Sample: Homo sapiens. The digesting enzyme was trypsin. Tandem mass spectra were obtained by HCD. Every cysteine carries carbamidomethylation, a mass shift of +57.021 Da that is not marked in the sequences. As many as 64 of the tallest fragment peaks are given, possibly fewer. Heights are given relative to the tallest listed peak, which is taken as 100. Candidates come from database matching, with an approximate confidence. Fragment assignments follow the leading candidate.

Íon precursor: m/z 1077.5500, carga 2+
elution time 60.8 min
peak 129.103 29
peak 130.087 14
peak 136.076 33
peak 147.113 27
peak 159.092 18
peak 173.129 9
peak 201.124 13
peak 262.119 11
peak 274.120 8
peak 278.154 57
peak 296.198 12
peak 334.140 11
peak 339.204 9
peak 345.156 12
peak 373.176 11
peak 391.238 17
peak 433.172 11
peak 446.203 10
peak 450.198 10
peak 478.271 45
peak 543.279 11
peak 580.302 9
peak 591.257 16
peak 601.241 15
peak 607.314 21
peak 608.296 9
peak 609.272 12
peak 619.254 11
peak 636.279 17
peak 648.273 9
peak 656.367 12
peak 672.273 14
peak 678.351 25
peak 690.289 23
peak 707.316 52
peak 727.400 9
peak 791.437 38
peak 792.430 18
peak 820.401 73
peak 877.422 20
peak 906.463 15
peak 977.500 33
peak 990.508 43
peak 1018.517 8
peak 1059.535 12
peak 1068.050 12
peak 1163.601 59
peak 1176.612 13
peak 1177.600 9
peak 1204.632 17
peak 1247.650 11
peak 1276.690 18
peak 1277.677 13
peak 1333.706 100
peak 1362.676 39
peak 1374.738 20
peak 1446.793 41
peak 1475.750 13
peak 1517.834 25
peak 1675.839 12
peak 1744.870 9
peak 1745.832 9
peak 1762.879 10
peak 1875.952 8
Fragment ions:
1333.706	y13
1163.601	y11
278.154	y2
478.271	y4
1446.793	y14
791.437	y7
977.500	y9
136.076	immonium Y
129.103	y1-H2O
147.113	y1
1517.834	y15
678.351	y6
690.289	b6-H2O
607.314	y5
159.092	immonium W
1276.690	y12
391.238	y3
906.463	y8
130.087	y1-NH3
201.124	internal LS
1059.535	y10-NH3
345.156	internal SWA
619.254	b5-H2O
433.172	b4-H2O
373.176	internal SVAD
446.203	internal TSWA
1177.600	b11
173.129	internal LS-CO
1745.832	b17-H2O
274.120	internal SW
Interpretation: (ac)-GYTSWAIGLSVADLAESIMK
ID confidence: high, 99%
Modified residues: acetylation on the N-terminus | Calculated mass: 2153.0715 Da | Explained intensity: 57% | Bonds covered: 14 of 19 | Protein: L-lactate dehydrogenase A chain (LDHA, P00338) | Taxon: Homo sapiens